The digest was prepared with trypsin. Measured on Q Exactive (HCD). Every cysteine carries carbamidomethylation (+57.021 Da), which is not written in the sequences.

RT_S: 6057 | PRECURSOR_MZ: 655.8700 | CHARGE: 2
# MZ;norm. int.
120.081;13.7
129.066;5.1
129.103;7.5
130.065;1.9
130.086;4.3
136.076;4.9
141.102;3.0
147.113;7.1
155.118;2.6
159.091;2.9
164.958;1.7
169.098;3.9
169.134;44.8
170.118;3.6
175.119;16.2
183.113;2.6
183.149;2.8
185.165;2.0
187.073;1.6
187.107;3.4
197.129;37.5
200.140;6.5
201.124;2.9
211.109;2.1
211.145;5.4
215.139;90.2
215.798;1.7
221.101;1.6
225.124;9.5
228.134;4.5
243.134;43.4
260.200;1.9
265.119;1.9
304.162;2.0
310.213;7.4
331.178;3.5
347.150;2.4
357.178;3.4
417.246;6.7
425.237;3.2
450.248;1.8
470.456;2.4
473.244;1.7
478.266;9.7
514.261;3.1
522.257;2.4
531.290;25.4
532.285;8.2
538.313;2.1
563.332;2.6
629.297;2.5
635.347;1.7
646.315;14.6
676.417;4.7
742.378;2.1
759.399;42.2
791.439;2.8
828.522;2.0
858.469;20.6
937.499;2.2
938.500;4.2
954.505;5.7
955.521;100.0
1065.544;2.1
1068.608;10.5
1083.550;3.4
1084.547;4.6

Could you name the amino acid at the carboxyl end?
Arginine (R).

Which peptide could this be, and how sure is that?
1) EILPVLDNLER | 99%

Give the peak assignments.
169.134 → PV-CO internal
175.119 → y1
183.149 → LP-CO internal
197.129 → PV internal
200.140 → NL-CO internal
211.145 → LP internal
215.139 → a2
225.124 → b2-H2O
228.134 → NL internal
243.134 → b2
304.162 → y2
310.213 → LPV internal
357.178 → NLE internal
417.246 → y3
425.237 → PVLD internal
478.266 → y8^2
514.261 → y4-NH3
531.290 → y4
646.315 → y5
742.378 → y6-NH3
759.399 → y6
858.469 → y7
938.500 → y8-NH3
955.521 → y8
1068.608 → y9

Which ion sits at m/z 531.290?
The annotation at m/z 531.290 is y4, which stands for the last 4 residues (NLER), charge 1+.

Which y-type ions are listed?
y1, y2, y3, y4, y5, y6, y7, y8 and y9.

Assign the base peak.
The ion y8 accounts for m/z 955.521: the last 8 residues (PVLDNLER), charge 1+.